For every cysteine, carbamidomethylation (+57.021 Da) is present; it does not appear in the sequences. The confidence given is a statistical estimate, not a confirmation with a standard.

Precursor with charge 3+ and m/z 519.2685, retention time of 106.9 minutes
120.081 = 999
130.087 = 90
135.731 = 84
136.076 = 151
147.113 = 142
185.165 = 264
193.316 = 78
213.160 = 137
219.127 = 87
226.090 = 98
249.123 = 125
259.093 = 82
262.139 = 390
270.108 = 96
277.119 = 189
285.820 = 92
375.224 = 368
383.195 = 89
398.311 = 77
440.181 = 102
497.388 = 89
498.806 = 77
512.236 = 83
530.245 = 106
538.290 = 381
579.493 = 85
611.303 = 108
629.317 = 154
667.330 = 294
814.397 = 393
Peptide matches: {"VLGTEELFEYLDK": 0.99}
Chemical formula: C72H110N14O24
Theoretical neutral mass: 1554.7817 Da
Precursor error: +1.2 ppm
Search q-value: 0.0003
Measured neutral mass: 1554.784 Da
Residues the ladder does not order: V1-L2, G3-E6
Peak identities: 120.081 = imm F, 130.087 = y1-17, 136.076 = imm Y, 147.113 = y1, 185.165 = a2, 213.160 = b2, 249.123 = internal-FE-28, 259.093 = internal-EE, 262.139 = y2, 277.119 = internal-FE, 375.224 = y3, 440.181 = internal-FEY, 538.290 = y4, 611.303 = b6-18, 629.317 = b6, 667.330 = y5, 814.397 = y6

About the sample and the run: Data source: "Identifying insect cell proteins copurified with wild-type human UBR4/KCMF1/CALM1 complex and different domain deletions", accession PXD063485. The sample material stems from Trichoplusia ni. Conditions of this sample: strain: High Five cells; material: purified recombinant human UBR4/KCMF1/CALM1 complex with copurified insect proteins; extract: HisTrap affinity and size-exclusion purification. For digestion, trypsin was used. Recorded with HCD fragmentation (instrument: Orbitrap Exploris 480).